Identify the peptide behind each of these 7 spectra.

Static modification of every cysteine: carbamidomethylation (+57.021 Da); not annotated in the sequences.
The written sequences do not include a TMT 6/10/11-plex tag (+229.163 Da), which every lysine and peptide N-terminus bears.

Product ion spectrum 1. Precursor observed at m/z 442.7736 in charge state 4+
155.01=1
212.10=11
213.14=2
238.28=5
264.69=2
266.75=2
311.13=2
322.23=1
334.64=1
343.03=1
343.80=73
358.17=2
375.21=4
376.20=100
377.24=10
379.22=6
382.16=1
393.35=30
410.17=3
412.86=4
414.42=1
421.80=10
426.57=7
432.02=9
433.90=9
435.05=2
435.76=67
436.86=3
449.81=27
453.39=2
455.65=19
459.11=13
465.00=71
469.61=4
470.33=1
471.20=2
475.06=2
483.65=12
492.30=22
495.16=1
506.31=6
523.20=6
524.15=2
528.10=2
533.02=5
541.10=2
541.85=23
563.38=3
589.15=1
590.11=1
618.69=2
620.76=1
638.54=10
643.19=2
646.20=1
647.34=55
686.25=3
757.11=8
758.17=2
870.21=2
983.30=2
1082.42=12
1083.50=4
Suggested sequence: QIGDNLIVPGGVK
Probability: 0.99
Could also be: none found
Fragment matches:
155.01=1 ?
212.10=11 ?
213.14=2 ?
238.28=5 y2 2+
264.69=2 ?
266.75=2 ?
311.13=2 ?
322.23=1 ?
334.64=1 ?
343.03=1 ?
343.80=73 y5 2+
358.17=2 ?
375.21=4 ?
376.20=100 y1
377.24=10 y1 M+1
379.22=6 ?
382.16=1 ?
393.35=30 y6 2+
410.17=3 ?
412.86=4 ?
414.42=1 ?
421.80=10 ?
426.57=7 b6-H2O 2+
432.02=9 ?
433.90=9 ?
435.05=2 ?
435.76=67 b6 2+
436.86=3 ?
449.81=27 y7 2+
453.39=2 ?
455.65=19 ?
459.11=13 ?
465.00=71 ?
469.61=4 ?
470.33=1 ?
471.20=2 b2
475.06=2 y2
483.65=12 b7-H2O 2+ or b7-NH3 2+
492.30=22 b7 2+
495.16=1 ?
506.31=6 y8 2+
523.20=6 ?
524.15=2 ?
528.10=2 ?
533.02=5 ?
541.10=2 ?
541.85=23 b8 2+
563.38=3 y9 2+
589.15=1 ?
590.11=1 ?
618.69=2 b10 2+
620.76=1 ?
638.54=10 b11-H2O 2+
643.19=2 b4
646.20=1 ?
647.34=55 b11 2+
686.25=3 y5
757.11=8 b5
758.17=2 b5 M+1
870.21=2 b6
983.30=2 b7
1082.42=12 b8
1083.50=4 b8 M+1

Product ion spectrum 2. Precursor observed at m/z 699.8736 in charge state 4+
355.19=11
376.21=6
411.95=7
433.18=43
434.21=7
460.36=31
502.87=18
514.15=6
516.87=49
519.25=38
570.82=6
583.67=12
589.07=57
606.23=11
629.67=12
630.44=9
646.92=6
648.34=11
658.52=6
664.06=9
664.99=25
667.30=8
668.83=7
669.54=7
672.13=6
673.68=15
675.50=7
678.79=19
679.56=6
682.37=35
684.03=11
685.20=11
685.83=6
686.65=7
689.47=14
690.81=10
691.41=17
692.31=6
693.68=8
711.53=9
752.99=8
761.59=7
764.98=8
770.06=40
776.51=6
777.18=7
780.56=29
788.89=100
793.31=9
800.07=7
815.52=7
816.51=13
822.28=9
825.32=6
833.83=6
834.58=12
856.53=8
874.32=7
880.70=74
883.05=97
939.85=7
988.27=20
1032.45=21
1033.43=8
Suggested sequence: PRPELPLPEGWEEARDFDGK
Probability: 0.99
Could also be: none found
Fragment matches:
355.19=11 b4 2+
376.21=6 y1
411.95=7 b5 2+
433.18=43 y2
434.21=7 y2 M+1
460.36=31 b6 2+
502.87=18 ?
514.15=6 ?
516.87=49 b7 2+
519.25=38 y7 2+
570.82=6 ?
583.67=12 ?
589.07=57 y13 3+
606.23=11 ?
629.67=12 ?
630.44=9 ?
646.92=6 ?
648.34=11 y9 2+
658.52=6 b10 2+
664.06=9 ?
664.99=25 ?
667.30=8 ?
668.83=7 ?
669.54=7 ?
672.13=6 ?
673.68=15 ?
675.50=7 ?
678.79=19 ?
679.56=6 ?
682.37=35 ?
684.03=11 ?
685.20=11 ?
685.83=6 ?
686.65=7 ?
689.47=14 ?
690.81=10 ?
691.41=17 b4-H2O
692.31=6 ?
693.68=8 ?
711.53=9 ?
752.99=8 ?
761.59=7 ?
764.98=8 ?
770.06=40 y11 2+
776.51=6 ?
777.18=7 ?
780.56=29 ?
788.89=100 b18 3+
793.31=9 y5-NH3
800.07=7 ?
815.52=7 ?
816.51=13 ?
822.28=9 ?
825.32=6 ?
833.83=6 ?
834.58=12 y12 2+
856.53=8 ?
874.32=7 ?
880.70=74 b13 2+
883.05=97 y13 2+
939.85=7 ?
988.27=20 y15 2+
1032.45=21 b7
1033.43=8 b7 M+1

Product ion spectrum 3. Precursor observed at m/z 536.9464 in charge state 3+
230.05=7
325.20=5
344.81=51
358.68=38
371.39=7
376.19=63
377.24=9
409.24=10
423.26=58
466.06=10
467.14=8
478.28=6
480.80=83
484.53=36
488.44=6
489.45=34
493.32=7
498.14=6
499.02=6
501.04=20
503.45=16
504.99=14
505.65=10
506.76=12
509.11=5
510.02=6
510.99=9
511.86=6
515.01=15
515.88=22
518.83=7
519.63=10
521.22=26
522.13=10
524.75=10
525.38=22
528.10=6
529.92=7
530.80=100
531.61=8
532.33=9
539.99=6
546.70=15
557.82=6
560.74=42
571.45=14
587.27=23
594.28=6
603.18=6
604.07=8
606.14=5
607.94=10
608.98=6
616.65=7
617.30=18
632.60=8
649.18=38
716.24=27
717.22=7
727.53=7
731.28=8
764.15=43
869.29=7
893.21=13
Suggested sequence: YWHEDCLK
Probability: 0.99
Could also be: none found
Fragment matches:
230.05=7 ?
325.20=5 y3 2+
344.81=51 ?
358.68=38 b3 2+
371.39=7 ?
376.19=63 y1
377.24=9 y1 M+1
409.24=10 ?
423.26=58 b4 2+
466.06=10 ?
467.14=8 ?
478.28=6 ?
480.80=83 b5 2+
484.53=36 ?
488.44=6 ?
489.45=34 y2
493.32=7 ?
498.14=6 ?
499.02=6 ?
501.04=20 ?
503.45=16 ?
504.99=14 ?
505.65=10 ?
506.76=12 y6-H2O 2+
509.11=5 ?
510.02=6 ?
510.99=9 ?
511.86=6 ?
515.01=15 ?
515.88=22 y6 2+
518.83=7 ?
519.63=10 ?
521.22=26 ?
522.13=10 ?
524.75=10 ?
525.38=22 ?
528.10=6 ?
529.92=7 ?
530.80=100 parent-H2O 3+
531.61=8 ?
532.33=9 ?
539.99=6 ?
546.70=15 ?
557.82=6 ?
560.74=42 b6 2+
571.45=14 ?
587.27=23 ?
594.28=6 ?
603.18=6 ?
604.07=8 ?
606.14=5 ?
607.94=10 ?
608.98=6 ?
616.65=7 ?
617.30=18 b7 2+
632.60=8 ?
649.18=38 y3
716.24=27 b3
717.22=7 b3 M+1
727.53=7 ?
731.28=8 ?
764.15=43 y4
869.29=7 ?
893.21=13 y5

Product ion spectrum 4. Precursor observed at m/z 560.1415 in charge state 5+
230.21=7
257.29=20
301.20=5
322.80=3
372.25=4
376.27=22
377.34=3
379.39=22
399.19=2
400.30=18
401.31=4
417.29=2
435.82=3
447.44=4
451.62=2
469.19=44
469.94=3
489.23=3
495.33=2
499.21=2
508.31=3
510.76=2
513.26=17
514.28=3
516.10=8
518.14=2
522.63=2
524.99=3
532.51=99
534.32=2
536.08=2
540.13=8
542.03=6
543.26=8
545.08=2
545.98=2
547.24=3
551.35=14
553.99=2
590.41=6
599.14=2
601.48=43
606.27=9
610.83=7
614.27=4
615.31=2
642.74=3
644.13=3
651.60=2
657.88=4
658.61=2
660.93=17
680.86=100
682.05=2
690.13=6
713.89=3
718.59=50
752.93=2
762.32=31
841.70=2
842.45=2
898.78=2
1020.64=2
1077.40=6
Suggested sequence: KLTTLADLFRPPIDLMHK
Probability: 0.99
Could also be: none found
Fragment matches:
230.21=7 ?
257.29=20 y2 2+
301.20=5 ?
322.80=3 y3 2+
372.25=4 ?
376.27=22 y1
377.34=3 y1 M+1
379.39=22 y4 2+
399.19=2 ?
400.30=18 ?
401.31=4 ?
417.29=2 ?
435.82=3 ?
447.44=4 ?
451.62=2 ?
469.19=44 ?
469.94=3 ?
489.23=3 ?
495.33=2 ?
499.21=2 ?
508.31=3 ?
510.76=2 ?
513.26=17 y2
514.28=3 y2 M+1
516.10=8 ?
518.14=2 ?
522.63=2 ?
524.99=3 ?
532.51=99 ?
534.32=2 ?
536.08=2 ?
540.13=8 ?
542.03=6 ?
543.26=8 ?
545.08=2 ?
545.98=2 ?
547.24=3 ?
551.35=14 ?
553.99=2 ?
590.41=6 y8 2+
599.14=2 ?
601.48=43 b7 2+
606.27=9 ?
610.83=7 ?
614.27=4 ?
615.31=2 ?
642.74=3 ?
644.13=3 ?
651.60=2 ?
657.88=4 ?
658.61=2 ?
660.93=17 ?
680.86=100 b14 3+
682.05=2 ?
690.13=6 ?
713.89=3 ?
718.59=50 b15 3+
752.93=2 ?
762.32=31 b16 3+
841.70=2 ?
842.45=2 ?
898.78=2 ?
1020.64=2 b14 2+
1077.40=6 b15 2+

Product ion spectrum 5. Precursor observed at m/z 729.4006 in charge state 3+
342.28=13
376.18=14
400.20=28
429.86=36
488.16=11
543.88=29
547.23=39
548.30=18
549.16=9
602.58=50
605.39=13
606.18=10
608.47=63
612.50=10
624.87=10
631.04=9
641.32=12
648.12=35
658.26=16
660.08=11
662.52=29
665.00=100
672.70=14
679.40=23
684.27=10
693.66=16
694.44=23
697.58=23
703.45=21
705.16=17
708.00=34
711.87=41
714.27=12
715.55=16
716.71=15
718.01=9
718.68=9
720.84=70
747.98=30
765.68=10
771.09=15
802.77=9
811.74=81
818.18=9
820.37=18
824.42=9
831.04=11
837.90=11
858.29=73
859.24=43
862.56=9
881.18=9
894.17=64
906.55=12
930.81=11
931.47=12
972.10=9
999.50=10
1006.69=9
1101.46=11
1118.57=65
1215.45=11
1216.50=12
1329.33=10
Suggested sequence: DLLASEDIEIPTLFPQR
Probability: 0.90
Could also be: none found
Fragment matches:
342.28=13 ?
376.18=14 ?
400.20=28 y3
429.86=36 y7 2+ or b6 2+
488.16=11 ?
543.88=29 b8 2+
547.23=39 y4
548.30=18 y4 M+1
549.16=9 ?
602.58=50 ?
605.39=13 ?
606.18=10 ?
608.47=63 b9 2+
612.50=10 ?
624.87=10 ?
631.04=9 ?
641.32=12 ?
648.12=35 ?
658.26=16 ?
660.08=11 ?
662.52=29 ?
665.00=100 y11 2+ or b10 2+
672.70=14 ?
679.40=23 ?
684.27=10 ?
693.66=16 ?
694.44=23 ?
697.58=23 ?
703.45=21 ?
705.16=17 ?
708.00=34 ?
711.87=41 ?
714.27=12 ?
715.55=16 ?
716.71=15 ?
718.01=9 ?
718.68=9 ?
720.84=70 ?
747.98=30 ?
765.68=10 ?
771.09=15 ?
802.77=9 ?
811.74=81 ?
818.18=9 ?
820.37=18 b13 2+
824.42=9 ?
831.04=11 ?
837.90=11 ?
858.29=73 y7 or b6
859.24=43 ?
862.56=9 ?
881.18=9 ?
894.17=64 b14 2+
906.55=12 ?
930.81=11 ?
931.47=12 ?
972.10=9 ?
999.50=10 ?
1006.69=9 b16 2+
1101.46=11 ?
1118.57=65 ?
1215.45=11 b9
1216.50=12 ?
1329.33=10 ?

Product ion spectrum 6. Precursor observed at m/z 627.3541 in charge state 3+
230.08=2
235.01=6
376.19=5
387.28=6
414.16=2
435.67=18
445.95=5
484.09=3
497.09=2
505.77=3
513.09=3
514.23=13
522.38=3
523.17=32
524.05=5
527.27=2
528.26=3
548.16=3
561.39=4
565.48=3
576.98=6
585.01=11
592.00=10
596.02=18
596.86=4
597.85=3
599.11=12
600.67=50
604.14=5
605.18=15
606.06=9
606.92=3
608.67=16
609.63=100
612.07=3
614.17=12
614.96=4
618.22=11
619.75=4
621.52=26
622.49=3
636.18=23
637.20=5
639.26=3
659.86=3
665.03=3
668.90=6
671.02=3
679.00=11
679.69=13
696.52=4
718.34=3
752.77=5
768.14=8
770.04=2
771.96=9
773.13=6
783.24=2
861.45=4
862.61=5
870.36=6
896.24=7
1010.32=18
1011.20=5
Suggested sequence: DFIYQNPHIFK
Probability: 0.99
Could also be: none found
Fragment matches:
230.08=2 ?
235.01=6 ?
376.19=5 y1
387.28=6 ?
414.16=2 ?
435.67=18 y5 2+
445.95=5 ?
484.09=3 ?
497.09=2 ?
505.77=3 ?
513.09=3 ?
514.23=13 ?
522.38=3 ?
523.17=32 y2
524.05=5 y2 M+1
527.27=2 ?
528.26=3 ?
548.16=3 ?
561.39=4 ?
565.48=3 ?
576.98=6 ?
585.01=11 ?
592.00=10 ?
596.02=18 ?
596.86=4 ?
597.85=3 ?
599.11=12 ?
600.67=50 ?
604.14=5 ?
605.18=15 b3
606.06=9 ?
606.92=3 ?
608.67=16 ?
609.63=100 ?
612.07=3 ?
614.17=12 b8-NH3 2+ or b8-H2O 2+
614.96=4 ?
618.22=11 y3-H2O
619.75=4 ?
621.52=26 parent-H2O 3+
622.49=3 ?
636.18=23 y3
637.20=5 y3 M+1
639.26=3 ?
659.86=3 ?
665.03=3 ?
668.90=6 ?
671.02=3 ?
679.00=11 ?
679.69=13 b9 2+
696.52=4 ?
718.34=3 ?
752.77=5 b10 2+
768.14=8 b4 or y10 2+
770.04=2 ?
771.96=9 ?
773.13=6 ?
783.24=2 ?
861.45=4 ?
862.61=5 ?
870.36=6 y5
896.24=7 b5
1010.32=18 b6
1011.20=5 b6 M+1

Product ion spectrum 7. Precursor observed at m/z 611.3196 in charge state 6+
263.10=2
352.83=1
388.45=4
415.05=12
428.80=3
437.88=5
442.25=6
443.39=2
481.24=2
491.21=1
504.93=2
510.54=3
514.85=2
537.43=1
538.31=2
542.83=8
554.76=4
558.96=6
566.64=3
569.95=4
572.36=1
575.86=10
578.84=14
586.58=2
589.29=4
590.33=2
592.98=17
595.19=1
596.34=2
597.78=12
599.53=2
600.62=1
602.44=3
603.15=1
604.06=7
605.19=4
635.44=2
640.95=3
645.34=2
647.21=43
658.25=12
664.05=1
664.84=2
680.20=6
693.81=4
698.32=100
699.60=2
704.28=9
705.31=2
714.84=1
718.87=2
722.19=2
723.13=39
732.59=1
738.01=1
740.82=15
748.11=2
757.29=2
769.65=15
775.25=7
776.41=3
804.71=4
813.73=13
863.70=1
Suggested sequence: VLFDAVCNHLNLVEGDYFGLEFPDHRK
Probability: 0.99
Could also be: none found
Fragment matches:
263.10=2 ?
352.83=1 ?
388.45=4 ?
415.05=12 ?
428.80=3 ?
437.88=5 ?
442.25=6 b2
443.39=2 b2 M+1
481.24=2 ?
491.21=1 ?
504.93=2 ?
510.54=3 ?
514.85=2 ?
537.43=1 ?
538.31=2 ?
542.83=8 ?
554.76=4 ?
558.96=6 ?
566.64=3 ?
569.95=4 ?
572.36=1 ?
575.86=10 ?
578.84=14 ?
586.58=2 ?
589.29=4 b3
590.33=2 ?
592.98=17 ?
595.19=1 ?
596.34=2 ?
597.78=12 ?
599.53=2 ?
600.62=1 ?
602.44=3 ?
603.15=1 ?
604.06=7 ?
605.19=4 ?
635.44=2 ?
640.95=3 ?
645.34=2 ?
647.21=43 y14 3+
658.25=12 ?
664.05=1 ?
664.84=2 ?
680.20=6 ?
693.81=4 ?
698.32=100 ?
699.60=2 ?
704.28=9 b4
705.31=2 b4 M+1
714.84=1 ?
718.87=2 ?
722.19=2 ?
723.13=39 ?
732.59=1 ?
738.01=1 ?
740.82=15 ?
748.11=2 ?
757.29=2 ?
769.65=15 ?
775.25=7 b5
776.41=3 b5 M+1
804.71=4 ?
813.73=13 b12 2+
863.70=1 ?

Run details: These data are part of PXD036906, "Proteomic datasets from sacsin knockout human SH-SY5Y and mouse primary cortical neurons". The specimen is from Mus musculus. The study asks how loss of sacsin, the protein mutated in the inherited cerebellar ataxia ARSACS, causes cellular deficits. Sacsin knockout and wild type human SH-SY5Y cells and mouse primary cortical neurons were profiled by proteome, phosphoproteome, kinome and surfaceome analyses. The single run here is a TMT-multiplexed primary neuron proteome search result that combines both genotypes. Lysates acetone precipitated, reduced, alkylated, trypsin digested, TMT labelled and mixed, high pH reversed-phase fractionated into 24 concatenated fractions; nanoLC C18 on Orbitrap Fusion Lumos in SPS-MS3 mode. The proteins had been digested by trypsin. Fragmentation mode: CID. MS2 resolution: low (0.5 m/z tolerance).